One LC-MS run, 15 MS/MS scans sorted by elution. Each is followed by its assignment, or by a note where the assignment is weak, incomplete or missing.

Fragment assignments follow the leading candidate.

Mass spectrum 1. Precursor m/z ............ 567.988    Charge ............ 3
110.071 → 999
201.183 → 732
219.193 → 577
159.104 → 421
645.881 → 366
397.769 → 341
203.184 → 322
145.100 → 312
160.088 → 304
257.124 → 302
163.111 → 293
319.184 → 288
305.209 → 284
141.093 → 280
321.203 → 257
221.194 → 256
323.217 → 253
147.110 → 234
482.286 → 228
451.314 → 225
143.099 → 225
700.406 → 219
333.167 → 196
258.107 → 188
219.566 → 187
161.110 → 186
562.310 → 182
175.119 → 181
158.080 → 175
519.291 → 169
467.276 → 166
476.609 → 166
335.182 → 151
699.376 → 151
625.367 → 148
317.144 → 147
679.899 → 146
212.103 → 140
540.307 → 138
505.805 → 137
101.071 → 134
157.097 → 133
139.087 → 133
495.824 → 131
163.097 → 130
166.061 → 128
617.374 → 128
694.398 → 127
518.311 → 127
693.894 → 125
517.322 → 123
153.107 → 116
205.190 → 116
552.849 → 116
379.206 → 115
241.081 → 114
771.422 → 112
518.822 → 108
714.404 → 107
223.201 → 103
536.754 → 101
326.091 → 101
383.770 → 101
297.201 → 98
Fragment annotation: 397.769 [b2++], 495.824 [b4++], 552.849 [b5++], 617.374 [b6++], 645.881 [b7++], 714.404 [b8++], 257.124 [y2-H2O], 258.107 [y2-NH3], 562.310 [prec-NH3+++], 101.071 [imm Q], 110.071 [imm H], 305.209 [tag ion]
Top hit: (+304.21)-GK(+304.21)PVNEGHQQ
Chance of being right: 45%

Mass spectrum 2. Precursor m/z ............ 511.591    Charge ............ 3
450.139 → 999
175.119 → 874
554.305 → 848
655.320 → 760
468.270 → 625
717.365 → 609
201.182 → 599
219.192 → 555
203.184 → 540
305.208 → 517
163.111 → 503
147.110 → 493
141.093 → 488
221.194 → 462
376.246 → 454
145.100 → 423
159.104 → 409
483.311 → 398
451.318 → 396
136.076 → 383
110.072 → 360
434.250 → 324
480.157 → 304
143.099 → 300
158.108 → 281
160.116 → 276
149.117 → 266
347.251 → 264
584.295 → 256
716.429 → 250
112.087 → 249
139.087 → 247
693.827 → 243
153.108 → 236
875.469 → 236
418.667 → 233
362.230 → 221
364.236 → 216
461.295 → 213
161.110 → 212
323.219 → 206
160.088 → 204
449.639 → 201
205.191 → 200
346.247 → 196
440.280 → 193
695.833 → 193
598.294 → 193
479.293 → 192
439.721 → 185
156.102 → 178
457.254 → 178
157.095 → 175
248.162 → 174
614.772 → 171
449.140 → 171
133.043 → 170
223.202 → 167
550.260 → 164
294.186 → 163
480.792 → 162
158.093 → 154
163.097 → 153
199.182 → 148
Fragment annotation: 175.119 [y1], 655.320 [y5], 550.260 [y8++], 434.250 [b1], 439.721 [b4++], 598.294 [b7++], 158.093 [y1-NH3], 112.087 [imm R-NH3], 133.043 [imm C(cam)], 136.076 [imm Y]
Top hit: (+304.21)-EQC(+57.02)RPGYYR
Chance of being right: 40%

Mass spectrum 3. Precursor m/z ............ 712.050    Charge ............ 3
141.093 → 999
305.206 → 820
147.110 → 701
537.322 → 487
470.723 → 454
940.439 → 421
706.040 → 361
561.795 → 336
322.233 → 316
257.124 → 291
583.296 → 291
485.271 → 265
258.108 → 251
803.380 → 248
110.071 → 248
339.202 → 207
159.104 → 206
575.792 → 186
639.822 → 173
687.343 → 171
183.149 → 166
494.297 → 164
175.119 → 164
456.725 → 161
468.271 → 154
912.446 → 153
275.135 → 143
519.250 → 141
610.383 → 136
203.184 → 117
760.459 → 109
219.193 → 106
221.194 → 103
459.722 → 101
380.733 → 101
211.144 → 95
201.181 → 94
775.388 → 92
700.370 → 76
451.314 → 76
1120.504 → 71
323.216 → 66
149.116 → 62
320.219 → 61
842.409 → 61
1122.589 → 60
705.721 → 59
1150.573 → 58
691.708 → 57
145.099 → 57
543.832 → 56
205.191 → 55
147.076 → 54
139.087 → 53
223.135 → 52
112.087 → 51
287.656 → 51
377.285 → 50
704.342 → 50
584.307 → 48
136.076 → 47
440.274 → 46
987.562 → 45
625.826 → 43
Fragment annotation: 175.119 [y1], 223.135 [y3++], 287.656 [y4++], 459.722 [y7++], 687.343 [y11++], 760.459 [b4], 380.733 [b4++], 494.297 [b6++], 543.832 [b7++], 706.040 [prec-NH3+++], 112.087 [imm R-NH3]
Top hit: (+304.21)-RLADINVENTEENRR isolated at M+1
Chance of being right: 85%

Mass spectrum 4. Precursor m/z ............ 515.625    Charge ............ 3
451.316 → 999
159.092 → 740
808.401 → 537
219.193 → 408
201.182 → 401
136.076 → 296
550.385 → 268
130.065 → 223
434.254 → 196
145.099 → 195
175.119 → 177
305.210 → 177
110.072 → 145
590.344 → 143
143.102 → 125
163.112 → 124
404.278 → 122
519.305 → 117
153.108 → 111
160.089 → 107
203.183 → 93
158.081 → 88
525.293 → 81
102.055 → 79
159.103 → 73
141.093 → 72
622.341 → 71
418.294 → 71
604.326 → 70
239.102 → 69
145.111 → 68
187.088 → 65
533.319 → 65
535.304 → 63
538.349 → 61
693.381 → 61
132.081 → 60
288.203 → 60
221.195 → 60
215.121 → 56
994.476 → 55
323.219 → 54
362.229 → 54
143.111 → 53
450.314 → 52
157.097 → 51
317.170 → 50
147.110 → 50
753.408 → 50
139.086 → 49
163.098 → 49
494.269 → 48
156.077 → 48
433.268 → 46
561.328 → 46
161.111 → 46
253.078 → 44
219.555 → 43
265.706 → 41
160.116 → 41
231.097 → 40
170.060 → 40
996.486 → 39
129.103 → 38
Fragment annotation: 451.316 [y1], 550.385 [y2], 434.254 [b1], 535.304 [b2], 622.341 [b3], 693.381 [b4], 808.401 [b5], 994.476 [b6], 604.326 [b3-H2O], 102.055 [imm E], 159.092 [imm W]
Top hit: (+304.21)-ETSADWVK(+304.21) isolated at M+1
Chance of being right: 99%

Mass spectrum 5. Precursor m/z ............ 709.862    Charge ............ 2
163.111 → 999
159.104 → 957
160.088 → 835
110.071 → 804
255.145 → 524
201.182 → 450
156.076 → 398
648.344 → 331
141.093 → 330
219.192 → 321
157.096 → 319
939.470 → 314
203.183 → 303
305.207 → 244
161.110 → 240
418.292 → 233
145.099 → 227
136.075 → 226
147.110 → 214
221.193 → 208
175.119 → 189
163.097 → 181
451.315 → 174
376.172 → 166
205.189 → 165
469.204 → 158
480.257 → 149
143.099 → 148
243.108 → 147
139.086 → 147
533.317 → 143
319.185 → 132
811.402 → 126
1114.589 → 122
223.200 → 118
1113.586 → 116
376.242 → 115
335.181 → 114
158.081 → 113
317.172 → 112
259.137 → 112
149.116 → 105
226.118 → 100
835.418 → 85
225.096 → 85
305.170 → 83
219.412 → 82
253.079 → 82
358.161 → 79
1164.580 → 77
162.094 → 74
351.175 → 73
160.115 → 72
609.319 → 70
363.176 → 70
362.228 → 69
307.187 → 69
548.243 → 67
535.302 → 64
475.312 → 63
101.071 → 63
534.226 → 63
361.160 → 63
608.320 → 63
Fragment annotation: 255.145 [y2], 480.257 [y4], 608.320 [y5], 418.292 [b1], 533.317 [b2], 648.344 [b3], 811.402 [b4], 939.470 [b5], 1164.580 [b7], 363.176 [int(PQH)], 101.071 [imm Q], 110.071 [imm H], 136.075 [imm Y]
Top hit: (+304.21)-IDDYQPQHV
Chance of being right: 99%

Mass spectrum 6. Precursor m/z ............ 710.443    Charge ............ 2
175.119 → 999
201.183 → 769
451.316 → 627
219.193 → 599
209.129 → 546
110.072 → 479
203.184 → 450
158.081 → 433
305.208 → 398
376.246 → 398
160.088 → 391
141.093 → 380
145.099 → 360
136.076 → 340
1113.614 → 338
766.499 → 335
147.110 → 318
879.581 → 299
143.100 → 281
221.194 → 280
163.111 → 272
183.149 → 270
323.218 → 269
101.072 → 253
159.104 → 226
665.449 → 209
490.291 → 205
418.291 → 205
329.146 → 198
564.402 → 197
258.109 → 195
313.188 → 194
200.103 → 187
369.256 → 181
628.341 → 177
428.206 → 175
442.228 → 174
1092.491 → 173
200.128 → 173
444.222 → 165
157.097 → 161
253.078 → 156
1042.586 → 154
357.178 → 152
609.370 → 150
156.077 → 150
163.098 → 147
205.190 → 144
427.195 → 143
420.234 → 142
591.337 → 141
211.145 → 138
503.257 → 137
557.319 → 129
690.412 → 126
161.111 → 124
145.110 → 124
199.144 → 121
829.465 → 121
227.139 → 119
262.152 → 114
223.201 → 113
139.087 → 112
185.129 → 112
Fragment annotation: 451.316 [y1], 564.402 [y2], 665.449 [y3], 766.499 [y4], 879.581 [y5], 185.129 [b2], 313.188 [b3], 442.228 [b4], 609.370 [y8-H2O++], 101.072 [imm Q]
Top hit: IAQEVLTTLK(+304.21)
Chance of being right: 90%

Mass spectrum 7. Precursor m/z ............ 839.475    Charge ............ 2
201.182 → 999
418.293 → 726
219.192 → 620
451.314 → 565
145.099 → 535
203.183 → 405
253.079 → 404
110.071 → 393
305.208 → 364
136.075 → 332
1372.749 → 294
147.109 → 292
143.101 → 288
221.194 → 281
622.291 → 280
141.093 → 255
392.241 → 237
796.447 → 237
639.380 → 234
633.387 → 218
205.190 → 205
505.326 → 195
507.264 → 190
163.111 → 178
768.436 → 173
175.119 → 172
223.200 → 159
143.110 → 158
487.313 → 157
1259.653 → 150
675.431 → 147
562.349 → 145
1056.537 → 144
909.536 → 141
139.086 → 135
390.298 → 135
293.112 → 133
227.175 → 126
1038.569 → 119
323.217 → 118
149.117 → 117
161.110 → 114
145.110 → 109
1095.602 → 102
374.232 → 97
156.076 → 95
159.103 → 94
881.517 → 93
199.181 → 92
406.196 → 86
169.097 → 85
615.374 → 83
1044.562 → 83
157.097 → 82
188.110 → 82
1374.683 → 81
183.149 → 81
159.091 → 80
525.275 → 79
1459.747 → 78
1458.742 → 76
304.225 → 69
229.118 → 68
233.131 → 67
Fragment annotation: 451.314 [y1], 639.380 [y3], 768.436 [y4], 881.517 [y5], 1044.562 [y6], 1259.653 [y8], 418.293 [b1], 505.326 [b2], 633.387 [b3], 796.447 [b4], 909.536 [b5], 1038.569 [b6], 1095.602 [b7], 487.313 [b2-H2O], 615.374 [b3-H2O], 390.298 [a1], 406.196 [int(YLE)], 136.075 [imm Y]
Top hit: (+304.21)-LSQYLEGMK(+304.21) isolated at M+1
Chance of being right: 99%

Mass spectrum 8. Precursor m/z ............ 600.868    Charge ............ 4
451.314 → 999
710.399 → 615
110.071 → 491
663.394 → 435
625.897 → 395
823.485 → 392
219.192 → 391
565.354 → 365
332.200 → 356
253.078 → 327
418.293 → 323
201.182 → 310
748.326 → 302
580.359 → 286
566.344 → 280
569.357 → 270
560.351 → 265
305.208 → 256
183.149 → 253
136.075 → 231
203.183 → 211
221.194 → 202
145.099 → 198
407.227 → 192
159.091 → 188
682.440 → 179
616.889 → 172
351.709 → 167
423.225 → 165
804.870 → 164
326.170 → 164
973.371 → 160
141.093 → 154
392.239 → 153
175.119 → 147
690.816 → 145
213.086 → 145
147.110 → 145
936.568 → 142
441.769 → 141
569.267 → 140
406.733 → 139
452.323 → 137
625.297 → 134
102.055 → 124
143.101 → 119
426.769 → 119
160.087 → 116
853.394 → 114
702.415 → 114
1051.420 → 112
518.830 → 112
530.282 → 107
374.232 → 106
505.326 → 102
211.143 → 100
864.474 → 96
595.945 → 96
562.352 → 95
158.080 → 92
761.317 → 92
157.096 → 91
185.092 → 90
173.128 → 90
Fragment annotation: 451.314 [y1], 580.359 [y2], 426.769 [b2++], 518.830 [b4++], 569.357 [b5++], 625.897 [b6++], 682.440 [b7++], 562.352 [y2-H2O], 560.351 [b5-H2O++], 616.889 [b6-H2O++], 102.055 [imm E]
Top hit: (+304.21)-K(+304.21)DALTLIQESIEK(+304.21)
Chance of being right: 99%

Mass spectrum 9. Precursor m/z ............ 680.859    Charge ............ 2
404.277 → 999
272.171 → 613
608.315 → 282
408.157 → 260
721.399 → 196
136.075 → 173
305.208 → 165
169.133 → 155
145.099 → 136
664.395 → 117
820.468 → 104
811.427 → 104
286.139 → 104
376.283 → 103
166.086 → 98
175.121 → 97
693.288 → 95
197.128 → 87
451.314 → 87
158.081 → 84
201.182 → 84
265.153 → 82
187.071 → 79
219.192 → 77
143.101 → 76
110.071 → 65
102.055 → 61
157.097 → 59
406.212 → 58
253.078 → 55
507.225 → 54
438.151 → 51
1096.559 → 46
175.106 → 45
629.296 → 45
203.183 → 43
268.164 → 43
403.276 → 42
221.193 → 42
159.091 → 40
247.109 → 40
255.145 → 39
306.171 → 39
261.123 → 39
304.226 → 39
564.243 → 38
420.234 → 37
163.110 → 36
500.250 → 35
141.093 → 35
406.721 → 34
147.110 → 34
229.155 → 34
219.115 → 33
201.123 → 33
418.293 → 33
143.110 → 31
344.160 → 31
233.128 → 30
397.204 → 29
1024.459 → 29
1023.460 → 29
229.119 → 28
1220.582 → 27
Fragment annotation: 166.086 [y1], 265.153 [y2], 404.277 [b1], 664.395 [b3], 811.427 [b4], 1096.559 [b7], 376.283 [a1], 286.139 [int(VGE)], 408.157 [int(PYM(+15.99))], 507.225 [int(PYM(+15.99)V)], 564.243 [int(PYM(+15.99)VG)], 693.288 [int(PYM(+15.99)VGE)], 102.055 [imm E], 136.075 [imm Y]
Top hit: (+304.21)-VPYM(+15.99)VGEVF
Chance of being right: 99%

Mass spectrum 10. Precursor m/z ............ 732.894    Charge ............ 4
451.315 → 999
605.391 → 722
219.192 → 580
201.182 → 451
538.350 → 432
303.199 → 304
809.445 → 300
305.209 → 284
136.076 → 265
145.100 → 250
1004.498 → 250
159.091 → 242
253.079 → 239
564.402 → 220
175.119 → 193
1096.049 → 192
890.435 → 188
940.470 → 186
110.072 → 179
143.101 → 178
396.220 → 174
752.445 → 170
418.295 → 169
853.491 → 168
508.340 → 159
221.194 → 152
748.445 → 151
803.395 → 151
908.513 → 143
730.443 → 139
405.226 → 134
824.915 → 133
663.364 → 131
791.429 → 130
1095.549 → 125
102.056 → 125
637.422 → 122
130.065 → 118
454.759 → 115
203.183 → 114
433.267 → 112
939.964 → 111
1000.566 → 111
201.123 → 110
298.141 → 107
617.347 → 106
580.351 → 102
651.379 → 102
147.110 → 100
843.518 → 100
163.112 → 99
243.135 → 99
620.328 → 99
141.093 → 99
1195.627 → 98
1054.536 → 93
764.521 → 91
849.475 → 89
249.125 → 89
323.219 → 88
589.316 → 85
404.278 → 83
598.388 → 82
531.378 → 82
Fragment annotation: 451.315 [y1], 508.340 [y2], 605.391 [y3], 303.199 [y3++], 663.364 [b4], 824.915 [b13++], 890.435 [b14++], 939.964 [b15++], 1004.498 [b16++], 1095.549 [b18-H2O++], 1096.049 [b18-NH3++], 102.056 [imm E], 159.091 [imm W], 940.470 [b15++ isotope]
Top hit: (+304.21)-SAEAWASGAIRDEMVEVTIPGK(+304.21) isolated at M+3
Chance of being right: 90%

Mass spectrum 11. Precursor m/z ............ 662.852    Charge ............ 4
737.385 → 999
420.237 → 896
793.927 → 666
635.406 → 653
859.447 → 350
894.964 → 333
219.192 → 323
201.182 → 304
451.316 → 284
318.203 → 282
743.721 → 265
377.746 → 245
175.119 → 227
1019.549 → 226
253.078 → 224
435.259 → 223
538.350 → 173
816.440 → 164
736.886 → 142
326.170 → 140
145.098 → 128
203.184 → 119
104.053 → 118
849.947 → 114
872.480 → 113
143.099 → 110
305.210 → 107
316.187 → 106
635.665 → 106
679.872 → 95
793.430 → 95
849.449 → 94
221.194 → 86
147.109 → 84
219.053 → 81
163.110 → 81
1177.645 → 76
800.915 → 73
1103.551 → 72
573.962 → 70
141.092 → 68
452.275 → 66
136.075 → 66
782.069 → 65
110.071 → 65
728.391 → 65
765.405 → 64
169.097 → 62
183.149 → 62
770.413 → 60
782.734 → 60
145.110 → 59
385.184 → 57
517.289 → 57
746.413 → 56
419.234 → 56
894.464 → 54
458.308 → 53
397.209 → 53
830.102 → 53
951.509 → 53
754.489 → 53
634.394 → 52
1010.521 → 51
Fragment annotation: 175.119 [y1], 754.489 [y3], 377.746 [y3++], 435.259 [y4++], 679.872 [y8++], 736.886 [y9++], 765.405 [y10++], 800.915 [y11++], 849.449 [y12++], 743.721 [y17+++], 420.237 [b1], 517.289 [b2], 951.509 [b6], 728.391 [y9-NH3++], 305.210 [tag ion], 849.947 [y12++ isotope]
Top hit: (+304.21)-DPLDALPAGNFNLDDFK(+304.21)R plus a sodium ion in place of a proton (+21.982 Da), site not determined
Chance of being right: 90%

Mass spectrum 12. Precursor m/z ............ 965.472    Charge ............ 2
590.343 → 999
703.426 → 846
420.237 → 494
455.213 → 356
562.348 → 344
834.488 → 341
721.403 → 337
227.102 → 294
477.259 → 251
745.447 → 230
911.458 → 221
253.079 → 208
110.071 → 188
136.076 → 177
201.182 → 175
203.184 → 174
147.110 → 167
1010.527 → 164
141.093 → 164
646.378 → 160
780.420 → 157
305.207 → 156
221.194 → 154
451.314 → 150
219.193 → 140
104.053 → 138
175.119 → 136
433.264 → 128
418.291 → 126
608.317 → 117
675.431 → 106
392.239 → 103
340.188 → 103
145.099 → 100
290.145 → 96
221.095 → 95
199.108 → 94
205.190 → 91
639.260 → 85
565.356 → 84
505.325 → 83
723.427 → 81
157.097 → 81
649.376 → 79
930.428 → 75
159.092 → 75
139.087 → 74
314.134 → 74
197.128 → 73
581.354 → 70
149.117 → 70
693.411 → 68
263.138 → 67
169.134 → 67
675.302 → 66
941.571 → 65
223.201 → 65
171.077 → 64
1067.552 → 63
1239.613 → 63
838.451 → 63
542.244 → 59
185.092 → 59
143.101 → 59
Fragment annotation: 221.095 [y2], 675.302 [y6], 392.239 [b1], 505.325 [b2], 562.348 [b3], 649.376 [b4], 780.420 [b5], 911.458 [b6], 1010.527 [b7], 1067.552 [b8], 104.053 [imm M]
Top hit: (+304.21)-SIGSMMVGTSPELDMA
Chance of being right: 90%

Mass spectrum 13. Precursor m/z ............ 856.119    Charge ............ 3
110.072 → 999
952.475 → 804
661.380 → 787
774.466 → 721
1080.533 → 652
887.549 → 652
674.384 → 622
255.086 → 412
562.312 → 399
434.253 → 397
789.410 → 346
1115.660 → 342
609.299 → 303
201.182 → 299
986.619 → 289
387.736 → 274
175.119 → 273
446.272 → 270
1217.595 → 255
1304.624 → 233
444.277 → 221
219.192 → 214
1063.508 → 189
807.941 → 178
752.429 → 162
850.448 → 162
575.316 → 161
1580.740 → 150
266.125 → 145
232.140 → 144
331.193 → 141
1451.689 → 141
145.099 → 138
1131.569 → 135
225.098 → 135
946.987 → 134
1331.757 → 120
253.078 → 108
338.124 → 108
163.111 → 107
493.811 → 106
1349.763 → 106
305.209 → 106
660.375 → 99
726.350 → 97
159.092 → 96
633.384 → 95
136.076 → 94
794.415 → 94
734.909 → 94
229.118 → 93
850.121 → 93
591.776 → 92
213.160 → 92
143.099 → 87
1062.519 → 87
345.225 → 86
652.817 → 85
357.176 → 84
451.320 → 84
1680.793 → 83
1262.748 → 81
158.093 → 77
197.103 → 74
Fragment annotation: 451.320 [y1], 1580.740 [y10], 562.312 [b3], 774.466 [b5], 887.549 [b6], 986.619 [b7], 850.121 [prec-H2O+++], 850.448 [prec-NH3+++], 159.092 [imm W]
Top hit: (+304.21)-AGEIVLVLDN(+0.98)SDPN(+0.98)WWK(+304.21)
Chance of being right: 25%
Next best: (+304.21)-AGEVILVLDN(+0.98)SDPN(+0.98)WWK(+304.21), 10%; (+304.21)-AGEIVLVLDN(+0.98)SDPNWWK(+304.21) isolated at M+1, 5%

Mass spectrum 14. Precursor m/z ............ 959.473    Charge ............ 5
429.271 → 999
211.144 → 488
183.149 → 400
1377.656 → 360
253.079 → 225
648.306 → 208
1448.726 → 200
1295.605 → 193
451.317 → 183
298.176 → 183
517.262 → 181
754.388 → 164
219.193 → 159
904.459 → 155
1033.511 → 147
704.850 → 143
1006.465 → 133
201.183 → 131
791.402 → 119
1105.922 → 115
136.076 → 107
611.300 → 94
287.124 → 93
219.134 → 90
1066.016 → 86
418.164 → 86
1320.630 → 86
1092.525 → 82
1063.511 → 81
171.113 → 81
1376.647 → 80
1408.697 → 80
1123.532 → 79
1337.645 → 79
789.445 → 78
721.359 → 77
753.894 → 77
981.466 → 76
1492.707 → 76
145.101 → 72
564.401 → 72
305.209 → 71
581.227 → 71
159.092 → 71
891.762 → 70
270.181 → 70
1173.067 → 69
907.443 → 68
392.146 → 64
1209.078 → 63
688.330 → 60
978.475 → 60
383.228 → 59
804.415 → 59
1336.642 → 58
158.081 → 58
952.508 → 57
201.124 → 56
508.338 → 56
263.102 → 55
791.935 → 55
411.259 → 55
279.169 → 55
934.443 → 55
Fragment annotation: 451.317 [y1], 508.338 [y2], 789.445 [y5], 952.508 [y6], 1066.016 [y16++], 1123.532 [y17++], 1173.067 [y18++], 891.762 [y22+++], 934.443 [y24+++], 1006.465 [y26+++], 904.459 [b6], 1033.511 [b7], 1295.605 [b9], 1408.697 [b10], 136.076 [imm Y]
Top hit: (+304.21)-GN(+0.98)EQGLEFDLVVAVTDGAADAAVDGLHENTEFNHYGSHGK(+304.21)
Chance of being right: 65%
Next best: (+304.21)-GNEQ(+0.98)GLEFDLVVAVTDGAADAAVDGLHENTEFNHYGSHGK(+304.21), 20%

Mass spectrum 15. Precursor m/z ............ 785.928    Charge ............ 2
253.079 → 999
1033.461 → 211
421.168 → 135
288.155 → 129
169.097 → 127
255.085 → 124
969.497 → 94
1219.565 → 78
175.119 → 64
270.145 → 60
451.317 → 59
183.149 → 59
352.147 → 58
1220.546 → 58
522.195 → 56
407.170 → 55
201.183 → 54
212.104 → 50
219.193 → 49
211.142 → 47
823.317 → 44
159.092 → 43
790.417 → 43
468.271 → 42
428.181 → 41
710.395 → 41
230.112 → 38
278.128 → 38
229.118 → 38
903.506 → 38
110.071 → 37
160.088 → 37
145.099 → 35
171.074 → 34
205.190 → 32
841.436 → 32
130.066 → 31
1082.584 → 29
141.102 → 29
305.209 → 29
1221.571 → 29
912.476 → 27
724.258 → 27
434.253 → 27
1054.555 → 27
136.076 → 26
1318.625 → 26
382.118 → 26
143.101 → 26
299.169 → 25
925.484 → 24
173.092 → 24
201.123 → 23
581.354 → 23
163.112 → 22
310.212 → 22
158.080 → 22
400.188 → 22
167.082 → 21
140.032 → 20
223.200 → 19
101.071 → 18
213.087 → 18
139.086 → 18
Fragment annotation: 468.271 [b1], 581.354 [b2], 710.395 [b3], 841.436 [b4], 912.476 [b5], 969.497 [b6], 1082.584 [b7], 299.169 [y3-H2O], 101.071 [imm Q], 136.076 [imm Y], 305.209 [tag ion]
Top hit: (+304.21)-YLEMAGLATQGL
Chance of being right: 80%

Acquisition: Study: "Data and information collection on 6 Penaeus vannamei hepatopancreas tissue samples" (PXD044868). The sample under study is from Penaeus vannamei. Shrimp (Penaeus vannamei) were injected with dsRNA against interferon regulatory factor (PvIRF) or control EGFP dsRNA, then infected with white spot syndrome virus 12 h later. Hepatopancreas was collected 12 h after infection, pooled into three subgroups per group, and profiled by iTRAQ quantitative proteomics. The sample: material: hepatopancreas; treatment: white spot syndrome virus infection; time: 12 h post infection. Proteins were proteolysed with trypsin. Source instrument: Q Exactive HF.